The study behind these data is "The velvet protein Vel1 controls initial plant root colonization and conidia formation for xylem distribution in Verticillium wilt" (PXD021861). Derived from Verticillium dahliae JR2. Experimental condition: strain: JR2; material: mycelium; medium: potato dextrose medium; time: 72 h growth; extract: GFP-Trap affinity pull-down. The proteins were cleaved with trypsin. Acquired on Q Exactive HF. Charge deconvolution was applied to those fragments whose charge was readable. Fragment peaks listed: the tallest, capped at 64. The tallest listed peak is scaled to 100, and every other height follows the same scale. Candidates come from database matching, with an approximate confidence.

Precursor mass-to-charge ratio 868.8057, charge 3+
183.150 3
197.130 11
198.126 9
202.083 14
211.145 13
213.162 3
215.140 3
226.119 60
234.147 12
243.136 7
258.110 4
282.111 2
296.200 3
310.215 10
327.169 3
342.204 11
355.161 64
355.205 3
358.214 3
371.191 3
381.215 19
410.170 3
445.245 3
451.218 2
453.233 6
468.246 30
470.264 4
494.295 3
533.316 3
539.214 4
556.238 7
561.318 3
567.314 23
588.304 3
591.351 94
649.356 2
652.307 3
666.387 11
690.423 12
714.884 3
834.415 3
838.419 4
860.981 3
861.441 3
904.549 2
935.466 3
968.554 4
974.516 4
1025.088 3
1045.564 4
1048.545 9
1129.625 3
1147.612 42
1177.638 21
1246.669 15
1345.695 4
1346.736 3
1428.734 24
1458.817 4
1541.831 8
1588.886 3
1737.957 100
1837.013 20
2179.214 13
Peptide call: SNPQELVVPVIGGHSGETIVPLFSK (99%)
Mods: none
Theoretical neutral mass: 2603.3959 Da
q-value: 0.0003
Order taken from the database: S1-N2, P3-E5, P9-V10, G12-H14, S15-E17, T18-I19, S24-K25
Assigned peaks:
int PL-CO	183.150
int VP	197.130
int PQ-CO	198.126
b2+	202.083
int PL	211.145
int LV	213.162
int TI	215.140
int PQ	226.119
y2+	234.147
int EL	243.136
int QE	258.110
b3-NH3+	282.111
int VVP	296.200
int PVI	310.215
int ELV	342.204
int PQE	355.161
int PLF	358.214
int QEL	371.191
y3+	381.215
b4-NH3+	410.170
int PLFS	445.245
int PQEL	468.246
int QELV	470.264
y4+	494.295
b5-NH3+	539.214
b5+	556.238
int PVIGGH	561.318
int PQELV	567.314
y5+	591.351
b6-NH3+	652.307
int PQELVV	666.387
y6+	690.423
y14++	714.884
y17-NH3++	860.981
y8+	904.549
y19++	968.554
y20++	1025.088
b10-H2O+	1045.564
y11+	1177.638
y14+	1428.734
y15+	1541.831
y17+	1737.957
y18+	1837.013